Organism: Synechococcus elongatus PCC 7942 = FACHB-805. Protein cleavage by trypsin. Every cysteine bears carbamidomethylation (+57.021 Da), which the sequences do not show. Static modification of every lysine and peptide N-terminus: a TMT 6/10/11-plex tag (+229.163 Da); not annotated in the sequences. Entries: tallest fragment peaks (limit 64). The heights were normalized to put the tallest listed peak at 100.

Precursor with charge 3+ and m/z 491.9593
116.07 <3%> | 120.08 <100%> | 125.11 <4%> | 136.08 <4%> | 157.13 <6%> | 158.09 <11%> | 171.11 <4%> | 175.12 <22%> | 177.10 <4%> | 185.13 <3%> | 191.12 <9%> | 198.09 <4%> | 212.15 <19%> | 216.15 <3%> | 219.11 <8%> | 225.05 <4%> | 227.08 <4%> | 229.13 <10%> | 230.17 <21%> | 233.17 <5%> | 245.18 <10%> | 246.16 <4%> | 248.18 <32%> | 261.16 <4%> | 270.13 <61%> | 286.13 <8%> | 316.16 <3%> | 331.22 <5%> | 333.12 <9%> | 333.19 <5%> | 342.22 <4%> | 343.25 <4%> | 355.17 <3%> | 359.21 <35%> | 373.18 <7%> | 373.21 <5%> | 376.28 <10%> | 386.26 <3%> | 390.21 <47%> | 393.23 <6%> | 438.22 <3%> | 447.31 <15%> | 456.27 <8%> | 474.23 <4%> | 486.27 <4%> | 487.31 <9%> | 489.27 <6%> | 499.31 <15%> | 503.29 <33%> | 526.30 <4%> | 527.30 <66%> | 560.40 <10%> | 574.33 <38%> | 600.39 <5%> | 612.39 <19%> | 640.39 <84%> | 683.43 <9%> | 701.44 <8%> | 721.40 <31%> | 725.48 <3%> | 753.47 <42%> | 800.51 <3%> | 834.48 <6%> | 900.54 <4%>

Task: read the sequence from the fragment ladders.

Since the precursor at m/z 491.9593 has charge 3+, its neutral mass is 1472.856 Da.

With water plus a proton (19.018) as the starting point, the y ladder from the C-terminus reads:
y1 175.12: +156.10 = R
y2 246.16: +71.04 = A
y3 333.19: +87.03 = S
y4 390.21: +57.02 = G
y5 503.29: +113.08 = L/I
y6 574.33: +71.04 = A
y7 721.40: +147.07 = F
y8 834.48: +113.08 = L/I
Final y -> MH+: 639.38 = unidentified residues

For the b series, read from the N-terminus and start from a proton (1.007):
b1 359.21: +358.20 = E with the terminal +229.16
b2 456.27: +97.06 = P
b3 527.30: +71.03 = A
b4 640.39: +113.09 = L/I
b5 753.47: +113.08 = L/I
b6 900.54: +147.07 = F

Spectrum assigned to EPAILFALGSAR (calc. 1472.855 Da). The ladders do not distinguish L from I.

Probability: 0.99
Interpreted peaks:
imm F 120.08
internal AI-CO 157.13
y1-NH3 158.09
internal LG 171.11
y1 175.12
internal AI 185.13
internal FA-CO 191.12
internal FA 219.11
y2-NH3 229.13
whole tag 230.17
internal LF-CO 233.17
y2 246.16
internal LF 261.16
y3-NH3 316.16
a1 331.22
y3 333.19
b1 359.21
y4-NH3 373.18
y4 390.21
b2 456.27
y5-NH3 486.27
a3 499.31
y5 503.29
b3 527.30
y6 574.33
a4 612.39
b4 640.39
y7 721.40
a5 725.48
b5 753.47
y8 834.48
b6 900.54